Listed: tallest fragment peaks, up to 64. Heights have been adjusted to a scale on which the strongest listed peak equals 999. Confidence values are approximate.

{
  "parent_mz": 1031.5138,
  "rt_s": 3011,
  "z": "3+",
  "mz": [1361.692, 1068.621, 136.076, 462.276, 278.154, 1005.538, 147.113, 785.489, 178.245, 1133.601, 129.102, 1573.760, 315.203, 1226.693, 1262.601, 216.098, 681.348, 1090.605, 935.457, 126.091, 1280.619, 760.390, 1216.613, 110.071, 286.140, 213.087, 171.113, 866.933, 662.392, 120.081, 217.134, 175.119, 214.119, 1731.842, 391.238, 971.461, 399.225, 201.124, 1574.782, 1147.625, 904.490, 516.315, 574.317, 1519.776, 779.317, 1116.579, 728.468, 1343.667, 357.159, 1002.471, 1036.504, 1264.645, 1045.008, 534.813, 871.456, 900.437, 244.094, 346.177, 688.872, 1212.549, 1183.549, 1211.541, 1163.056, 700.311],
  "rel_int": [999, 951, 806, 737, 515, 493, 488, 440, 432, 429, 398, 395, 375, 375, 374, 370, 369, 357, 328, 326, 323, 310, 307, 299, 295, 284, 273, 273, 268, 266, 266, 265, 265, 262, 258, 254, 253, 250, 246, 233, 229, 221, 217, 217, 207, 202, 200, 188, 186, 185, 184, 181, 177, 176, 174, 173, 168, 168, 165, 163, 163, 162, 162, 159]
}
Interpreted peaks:
147.113 y1 +K
278.154 y2 +M
391.238 y3 +I
462.276 y4 +A
662.392 y6 +SI
904.490 y8 +NQ
1005.538 y9 +T
1133.601 y10 +Q
1264.645 y11 +M
1361.692 y12 +P
681.348 y12(2+)
1573.760 y14 +PD
171.113 b1 +(ac)-K
286.140 b2 +D
399.225 b3 +L
1090.605 b9
1147.625 b10 +G
574.317 b10(2+)
1519.776 b14
760.390 b14(2+)
1731.842 b16 +PD
129.102 y1-H2O
1116.579 y10-NH3
1343.667 y12-H2O
971.461 b18-H2O(2+)
201.124 SI internal
213.087 PD internal
216.098 TN internal
357.159 PMQ internal
700.311 PMQTNQ internal
110.071 imm H
Rank 1: (ac)-KDLAWIALHGPMGSPDPMQTNQSIAIMK - high, 90%
Modified residues: acetylation on the N-terminus
Monoisotopic mass: 3091.5293 Da
Error: -3.2 ppm
Explained intensity: 52%
Order not shown by the fragments: A4-H9, P11-S14, P15-D16, N21-Q22, S23-I24

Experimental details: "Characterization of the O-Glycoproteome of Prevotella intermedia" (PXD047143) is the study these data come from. Sampled organism(s): Prevotella intermedia ATCC 25611 = DSM 20706. Sample conditions: strain: ATCC 25611. The proteins had been digested by trypsin. Spectrometer: Orbitrap Fusion Lumos.